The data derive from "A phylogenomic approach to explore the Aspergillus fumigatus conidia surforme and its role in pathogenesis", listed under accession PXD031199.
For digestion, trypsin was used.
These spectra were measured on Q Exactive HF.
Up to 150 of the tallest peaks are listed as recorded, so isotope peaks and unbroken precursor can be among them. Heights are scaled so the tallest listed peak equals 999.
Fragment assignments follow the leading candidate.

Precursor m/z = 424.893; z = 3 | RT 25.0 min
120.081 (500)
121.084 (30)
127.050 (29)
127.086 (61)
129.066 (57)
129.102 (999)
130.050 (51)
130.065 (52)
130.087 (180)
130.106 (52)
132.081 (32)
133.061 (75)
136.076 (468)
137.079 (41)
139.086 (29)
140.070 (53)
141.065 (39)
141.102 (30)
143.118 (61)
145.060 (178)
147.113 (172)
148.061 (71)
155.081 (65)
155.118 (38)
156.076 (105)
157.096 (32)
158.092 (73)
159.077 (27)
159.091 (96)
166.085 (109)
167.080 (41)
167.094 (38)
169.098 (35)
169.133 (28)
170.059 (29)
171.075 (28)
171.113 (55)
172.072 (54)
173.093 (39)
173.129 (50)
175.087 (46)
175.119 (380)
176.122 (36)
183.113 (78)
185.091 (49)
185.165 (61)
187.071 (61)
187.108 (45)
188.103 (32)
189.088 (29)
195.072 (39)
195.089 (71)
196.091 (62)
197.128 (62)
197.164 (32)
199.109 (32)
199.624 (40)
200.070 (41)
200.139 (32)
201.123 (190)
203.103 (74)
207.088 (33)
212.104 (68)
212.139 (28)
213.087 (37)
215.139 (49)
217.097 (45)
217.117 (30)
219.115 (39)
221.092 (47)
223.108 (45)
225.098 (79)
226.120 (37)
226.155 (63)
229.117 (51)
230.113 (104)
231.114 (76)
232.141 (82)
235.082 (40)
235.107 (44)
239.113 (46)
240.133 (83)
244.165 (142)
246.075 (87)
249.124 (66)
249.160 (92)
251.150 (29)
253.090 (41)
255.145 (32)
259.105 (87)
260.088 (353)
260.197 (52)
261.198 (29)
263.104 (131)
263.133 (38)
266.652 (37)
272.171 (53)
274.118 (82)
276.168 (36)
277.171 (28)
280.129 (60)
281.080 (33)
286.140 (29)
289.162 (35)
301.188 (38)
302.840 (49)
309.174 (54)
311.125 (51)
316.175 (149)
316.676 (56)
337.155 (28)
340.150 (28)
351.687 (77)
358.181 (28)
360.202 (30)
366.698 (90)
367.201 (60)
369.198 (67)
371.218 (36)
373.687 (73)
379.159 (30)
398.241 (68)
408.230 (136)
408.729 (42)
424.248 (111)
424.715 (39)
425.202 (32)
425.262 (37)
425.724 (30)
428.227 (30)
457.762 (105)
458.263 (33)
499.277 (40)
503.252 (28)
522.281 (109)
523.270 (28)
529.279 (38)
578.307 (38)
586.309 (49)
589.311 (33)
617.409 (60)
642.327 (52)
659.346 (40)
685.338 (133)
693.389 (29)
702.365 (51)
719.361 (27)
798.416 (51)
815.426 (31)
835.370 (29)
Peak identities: 158.092 [y1-NH3], 175.119 [y1], 176.122 [y1 13C], 212.104 [b2-H2O], 213.087 [b2-NH3], 230.113 [b2], 351.687 [y6++], 371.218 [y3-NH3], 408.230 [y7++], 408.729 [y7++ 13C], 457.762 [y8++], 458.263 [y8++ 13C], 499.277 [y4-NH3], 522.281 [y9++], 586.309 [y10++], 685.338 [y6-NH3], 702.365 [y6], 798.416 [y7-NH3]
Possible peptides: {"TQEVLGEQGRR": 0.99}
Monoisotopic mass: 1271.6582 Da
Share of listed intensity explained: 14%
Cleavages seen: 6 of 10
Peptide ends: one end was not made by the enzyme
Order not shown by the fragments: G6-R10